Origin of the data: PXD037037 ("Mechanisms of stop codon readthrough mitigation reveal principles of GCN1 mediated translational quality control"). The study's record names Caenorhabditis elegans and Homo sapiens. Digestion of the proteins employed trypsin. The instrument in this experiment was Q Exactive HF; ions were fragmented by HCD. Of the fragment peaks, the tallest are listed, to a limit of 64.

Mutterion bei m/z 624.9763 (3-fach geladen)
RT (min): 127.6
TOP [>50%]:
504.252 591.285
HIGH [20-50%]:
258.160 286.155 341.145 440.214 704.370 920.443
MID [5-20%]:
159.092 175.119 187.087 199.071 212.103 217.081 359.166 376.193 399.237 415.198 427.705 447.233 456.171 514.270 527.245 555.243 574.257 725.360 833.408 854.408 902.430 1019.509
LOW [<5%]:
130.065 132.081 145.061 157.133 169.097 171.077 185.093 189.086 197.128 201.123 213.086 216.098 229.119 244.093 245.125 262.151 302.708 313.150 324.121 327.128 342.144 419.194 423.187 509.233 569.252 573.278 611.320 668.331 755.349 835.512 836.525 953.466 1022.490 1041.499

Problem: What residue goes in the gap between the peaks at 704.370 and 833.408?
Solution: The spacing comes out at 129.038. That corresponds to glutamate (E), residue mass 129.043.

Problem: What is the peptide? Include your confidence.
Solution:
* VWLDPNEVSEISGANSR, 0.99

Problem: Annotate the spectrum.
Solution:
y1 175.119
y2 262.151
y3 376.193
y4 447.233
y5 504.252
y6 591.285
y7 704.370
y8 833.408
y9 920.443
y10 1019.509
b2 286.155
b3 399.237
b4 514.270
b5 611.320
b6 725.360
b7 854.408
b8 953.466
y2-NH3 245.125
y3-NH3 359.166
y6-H2O 573.278
y6-NH3 574.257
y9-H2O 902.430
b9-H2O 1022.490
a2 258.160
internal SG 145.061
internal DP-CO 185.093
internal SE-CO 189.086
internal SE-H2O 199.071
internal IS 201.123
internal PN 212.103
internal DP 213.086
internal SGA 216.098
internal SE 217.081
internal LD 229.119
internal NE 244.093
internal DPN 327.128
internal PNE 341.145
internal WLD 415.198
internal LDPN 440.214
internal DPNE 456.171
internal PNEVS 527.245
immonium W 159.092

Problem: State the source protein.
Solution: Large ribosomal subunit protein eL19 (rpl-19, O02639, Caenorhabditis elegans), residues 22 to 38.

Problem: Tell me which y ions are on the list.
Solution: y1, y2, y3, y4, y5, y6, y7, y8, y9 and y10.

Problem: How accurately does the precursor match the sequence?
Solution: With a calculated m/z of 624.9744, the error comes to +3.0 ppm.